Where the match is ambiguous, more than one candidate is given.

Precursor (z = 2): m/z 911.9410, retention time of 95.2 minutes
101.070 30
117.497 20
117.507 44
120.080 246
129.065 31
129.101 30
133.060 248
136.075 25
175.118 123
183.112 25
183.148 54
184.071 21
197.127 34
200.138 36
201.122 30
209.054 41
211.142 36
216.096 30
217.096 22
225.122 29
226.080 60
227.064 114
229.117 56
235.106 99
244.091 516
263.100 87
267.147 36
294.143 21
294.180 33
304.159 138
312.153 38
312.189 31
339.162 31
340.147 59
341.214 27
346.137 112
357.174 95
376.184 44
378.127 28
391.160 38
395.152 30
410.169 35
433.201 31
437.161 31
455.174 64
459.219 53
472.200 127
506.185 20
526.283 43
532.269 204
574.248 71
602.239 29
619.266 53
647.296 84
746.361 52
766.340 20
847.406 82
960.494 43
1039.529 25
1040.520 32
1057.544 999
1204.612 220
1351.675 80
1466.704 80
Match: DQLDFFPLTVDVEER
Assignment confidence: 0.99
Lower-ranked matches: none
Calculated monoisotopic mass: 1821.8785 Da; Intensity explained: 80%; Backbone bonds with an ion: 13 of 14; From protein: Polyribonucleotide nucleotidyltransferase (pnp, Q8CJQ6); Observed mass: 1821.867 Da; Residues the ladder does not order: D1-Q2
Ion assignments: 175.118 y1 | 304.159 y2 | 433.201 y3 | 532.269 y4 | 647.296 y5 | 746.361 y6 | 847.406 y7 | 960.494 y8 | 1057.544 y9 | 1204.612 y10 | 1351.675 y11 | 1466.704 y12 | 244.091 b2 | 357.174 b3 | 472.200 b4 | 619.266 b5 | 766.340 b6 | 1039.529 y9-H2O | 1040.520 y9-NH3 | 226.080 b2-H2O | 227.064 b2-NH3 | 339.162 b3-H2O | 340.147 b3-NH3 | 455.174 b4-NH3 | 602.239 b5-NH3 | 216.096 a2 | 183.112 internal-TV-H2O | 183.148 internal-PL-CO | 201.122 internal-TV | 211.142 internal-PL | 229.117 internal-LD | 235.106 internal-DF-CO | 263.100 internal-DF | 294.180 internal-PLT-H2O | 312.189 internal-PLT | 376.184 internal-LDF | 410.169 internal-DFF | 526.283 internal-PLTVD | 101.070 immonium Q | 120.080 immonium F

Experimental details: Species sampled: Streptomyces coelicolor A3(2). Experimental condition: strain: A3(2); material: 70S ribosome fraction; genotype: wild type; treatment: untreated. Proteolysis was carried out with trypsin. The instrument in this experiment was Q Exactive; ions were fragmented by HCD.